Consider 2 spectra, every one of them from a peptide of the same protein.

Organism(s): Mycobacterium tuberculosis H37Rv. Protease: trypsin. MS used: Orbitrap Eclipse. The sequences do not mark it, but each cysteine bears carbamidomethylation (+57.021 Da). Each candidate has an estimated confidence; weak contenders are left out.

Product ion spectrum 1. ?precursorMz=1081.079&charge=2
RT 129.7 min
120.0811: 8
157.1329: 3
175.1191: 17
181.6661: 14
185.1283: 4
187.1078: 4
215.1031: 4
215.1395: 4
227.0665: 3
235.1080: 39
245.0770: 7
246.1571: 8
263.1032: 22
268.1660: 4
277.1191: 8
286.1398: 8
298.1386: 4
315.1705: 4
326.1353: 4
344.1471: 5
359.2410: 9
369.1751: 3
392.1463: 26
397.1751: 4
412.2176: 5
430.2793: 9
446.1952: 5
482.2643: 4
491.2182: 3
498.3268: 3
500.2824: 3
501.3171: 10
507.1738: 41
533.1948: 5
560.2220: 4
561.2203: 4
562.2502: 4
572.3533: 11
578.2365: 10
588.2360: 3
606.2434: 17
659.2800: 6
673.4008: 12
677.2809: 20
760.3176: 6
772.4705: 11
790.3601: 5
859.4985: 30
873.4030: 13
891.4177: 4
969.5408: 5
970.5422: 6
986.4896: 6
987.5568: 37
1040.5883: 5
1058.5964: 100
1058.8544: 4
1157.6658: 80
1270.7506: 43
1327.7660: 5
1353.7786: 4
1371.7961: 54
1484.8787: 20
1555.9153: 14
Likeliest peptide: DFEDVALTLVAQSVTAAALAR (0.99)
Annotated peaks: 120.0811 is imm(F), 157.1329 is int AL-CO, 175.1191 is y1, 185.1283 is int AL, 187.1078 is int SV, 215.1031 is int DV, 215.1395 is int LT, 227.0665 is int ED-H2O, 235.1080 is a2, 245.0770 is int ED, 246.1571 is y2, 263.1032 is b2, 277.1191 is int FE, 286.1398 is int DVA, 326.1353 is int EDV-H2O, 344.1471 is int EDV, 359.2410 is y3, 392.1463 is b3, 430.2793 is y4, 491.2182 is int FEDV, 501.3171 is y5, 507.1738 is b4, 572.3533 is y6, 588.2360 is b5-H2O, 606.2434 is b5, 673.4008 is y7, 677.2809 is b6, 772.4705 is y8, 790.3601 is b7, 859.4985 is y9, 873.4030 is b8-H2O, 891.4177 is b8, 969.5408 is y10-H2O, 970.5422 is y10-NH3, 986.4896 is b9-H2O, 987.5568 is y10, 1040.5883 is y11-H2O, 1058.5964 is y11, 1157.6658 is y12, 1270.7506 is y13, 1353.7786 is y14-H2O, 1371.7961 is y14, 1484.8787 is y15, 1555.9153 is y16

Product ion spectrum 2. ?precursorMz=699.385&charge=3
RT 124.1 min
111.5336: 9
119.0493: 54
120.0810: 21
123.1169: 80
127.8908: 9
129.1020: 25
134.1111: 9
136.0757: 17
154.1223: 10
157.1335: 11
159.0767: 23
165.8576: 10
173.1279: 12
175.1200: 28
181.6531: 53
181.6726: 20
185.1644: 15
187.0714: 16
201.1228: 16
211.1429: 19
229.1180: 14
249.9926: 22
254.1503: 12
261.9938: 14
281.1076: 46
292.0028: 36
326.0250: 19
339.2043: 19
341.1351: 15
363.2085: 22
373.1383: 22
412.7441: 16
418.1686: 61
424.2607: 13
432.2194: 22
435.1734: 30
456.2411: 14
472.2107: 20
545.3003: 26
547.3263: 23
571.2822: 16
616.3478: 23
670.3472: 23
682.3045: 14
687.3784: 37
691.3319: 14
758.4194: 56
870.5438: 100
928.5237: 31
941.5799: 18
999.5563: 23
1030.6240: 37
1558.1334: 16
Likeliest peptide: DAADVVVIGTGVAGLAAALAADR (0.99)
Annotated peaks: 159.0767 is a2, 175.1200 is y1, 187.0714 is b2, 373.1383 is b4, 432.2194 is y4, 472.2107 is b5, 545.3003 is y5, 571.2822 is b6, 616.3478 is y6, 670.3472 is b7, 687.3784 is y7, 758.4194 is y8, 928.5237 is y10, 999.5563 is y11

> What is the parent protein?
L-aspartate oxidase (nadB, P9WJJ9).

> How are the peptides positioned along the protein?
DAADVVVIGTGVAGLAAALAADR (8-30), DFEDVALTLVAQSVTAAALAR (464-484).

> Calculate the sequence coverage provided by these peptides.
They cover 8% of the protein, 44 of its 527 residues.